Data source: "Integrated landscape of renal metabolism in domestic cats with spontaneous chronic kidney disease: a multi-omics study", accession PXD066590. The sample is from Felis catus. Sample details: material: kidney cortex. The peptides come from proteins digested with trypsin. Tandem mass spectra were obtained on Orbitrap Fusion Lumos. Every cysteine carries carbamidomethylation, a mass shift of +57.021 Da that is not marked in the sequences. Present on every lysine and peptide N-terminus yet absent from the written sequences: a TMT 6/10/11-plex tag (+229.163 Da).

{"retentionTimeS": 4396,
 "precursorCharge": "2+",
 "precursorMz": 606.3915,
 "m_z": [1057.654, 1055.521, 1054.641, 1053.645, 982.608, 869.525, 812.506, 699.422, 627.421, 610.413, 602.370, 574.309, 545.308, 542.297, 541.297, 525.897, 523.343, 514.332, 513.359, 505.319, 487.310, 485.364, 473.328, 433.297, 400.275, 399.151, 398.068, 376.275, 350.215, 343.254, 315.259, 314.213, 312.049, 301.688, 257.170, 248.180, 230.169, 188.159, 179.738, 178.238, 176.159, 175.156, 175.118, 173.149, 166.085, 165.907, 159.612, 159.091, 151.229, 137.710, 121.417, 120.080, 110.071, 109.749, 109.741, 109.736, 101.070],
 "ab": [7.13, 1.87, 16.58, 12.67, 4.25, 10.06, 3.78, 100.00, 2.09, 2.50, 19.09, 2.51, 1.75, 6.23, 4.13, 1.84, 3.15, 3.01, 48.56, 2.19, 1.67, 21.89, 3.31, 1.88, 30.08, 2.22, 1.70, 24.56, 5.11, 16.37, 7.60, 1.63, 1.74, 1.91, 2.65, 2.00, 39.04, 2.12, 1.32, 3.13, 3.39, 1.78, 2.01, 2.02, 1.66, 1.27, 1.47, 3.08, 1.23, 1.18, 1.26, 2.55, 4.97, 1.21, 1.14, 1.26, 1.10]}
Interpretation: LGLPPEK
Confidence: confident
PTMs: only the fixed ones
Monoisotopic mass: 1210.7691 Da
Mass error: -0.5 ppm
Intensity explained: 73%
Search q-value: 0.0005
Protein's organism: Felis catus
Residues whose order the peaks leave open: none
Peak annotations: 376.275 [y1], 505.319 [y2], 602.370 [y3], 699.422 [y4], 350.215 [y4(2+)], 812.506 [y5], 869.525 [y6], 343.254 [b1], 400.275 [b2], 513.359 [b3], 610.413 [b4], 487.310 [y2-18], 315.259 [a1], 485.364 [a3], 230.169 [cleaved tag]